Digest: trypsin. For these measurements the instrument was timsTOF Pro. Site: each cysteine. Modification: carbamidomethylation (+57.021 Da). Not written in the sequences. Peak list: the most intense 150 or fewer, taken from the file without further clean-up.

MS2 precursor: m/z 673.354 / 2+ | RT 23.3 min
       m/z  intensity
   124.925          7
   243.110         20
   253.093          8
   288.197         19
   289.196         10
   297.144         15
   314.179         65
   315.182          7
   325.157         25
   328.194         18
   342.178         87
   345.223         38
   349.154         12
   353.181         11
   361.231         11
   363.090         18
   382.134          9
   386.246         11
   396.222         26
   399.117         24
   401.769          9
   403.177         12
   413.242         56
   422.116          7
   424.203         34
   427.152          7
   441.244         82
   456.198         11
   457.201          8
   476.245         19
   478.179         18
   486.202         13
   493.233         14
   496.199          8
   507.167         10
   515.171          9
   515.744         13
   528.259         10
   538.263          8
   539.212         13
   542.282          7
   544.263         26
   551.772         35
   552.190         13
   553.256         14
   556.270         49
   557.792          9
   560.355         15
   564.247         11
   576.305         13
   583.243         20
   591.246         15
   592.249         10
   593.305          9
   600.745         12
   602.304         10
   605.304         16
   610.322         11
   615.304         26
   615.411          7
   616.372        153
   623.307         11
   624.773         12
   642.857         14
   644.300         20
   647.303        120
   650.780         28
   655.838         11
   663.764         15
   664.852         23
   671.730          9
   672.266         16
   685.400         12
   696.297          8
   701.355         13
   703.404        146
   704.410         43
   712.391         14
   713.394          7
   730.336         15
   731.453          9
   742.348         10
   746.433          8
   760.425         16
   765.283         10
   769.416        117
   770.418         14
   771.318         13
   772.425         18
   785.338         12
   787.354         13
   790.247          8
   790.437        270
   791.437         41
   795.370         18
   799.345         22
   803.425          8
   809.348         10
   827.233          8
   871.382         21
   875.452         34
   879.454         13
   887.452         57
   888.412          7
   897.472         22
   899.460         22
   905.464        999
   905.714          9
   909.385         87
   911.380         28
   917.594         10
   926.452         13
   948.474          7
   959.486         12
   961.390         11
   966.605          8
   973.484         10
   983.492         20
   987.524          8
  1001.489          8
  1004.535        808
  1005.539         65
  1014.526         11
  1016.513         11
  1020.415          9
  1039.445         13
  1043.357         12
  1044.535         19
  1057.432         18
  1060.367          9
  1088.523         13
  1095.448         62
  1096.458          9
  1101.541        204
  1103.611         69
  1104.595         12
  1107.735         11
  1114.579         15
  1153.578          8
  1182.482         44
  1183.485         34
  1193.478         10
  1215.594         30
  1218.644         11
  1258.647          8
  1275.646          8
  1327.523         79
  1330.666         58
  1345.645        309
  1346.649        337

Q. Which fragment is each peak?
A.
  345.22 y_3+ +LGR
  616.37 y_6+ +GTI
  703.40 y_7+ +S
  790.44 y_8+ +S
  905.46 y_9+ +D
  1004.54 y_10+ +V
  1103.61 y_11+ +V
  243.11 b_3+ +AGN
  342.18 b_4+ +V
  441.24 b_5+ +V
  556.27 b_6+ +D
  730.34 b_8+ +SS
  787.35 b_9+ +G
  888.41 b_10+ +T
  1001.49 b_11+ +I
  1114.58 b_12+ +L
  328.19 y_3-NH3+
  685.40 y_7-H2O+
  772.43 y_8-H2O+
  887.45 y_9-H2O+
  538.26 b_6-H2O+
  871.38 b_10-NH3+
  983.49 b_11-H2O+
  1153.58 b_13-H2O+
  314.18 a_4+
  664.85 p-NH3++
  315.18 a_4+ iso1
  704.41 y_7+ iso1
  791.44 y_8+ iso1
  1005.54 y_10+ iso1

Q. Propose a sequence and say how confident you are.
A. AGNVVDSSGTILGR (prob. 0.99)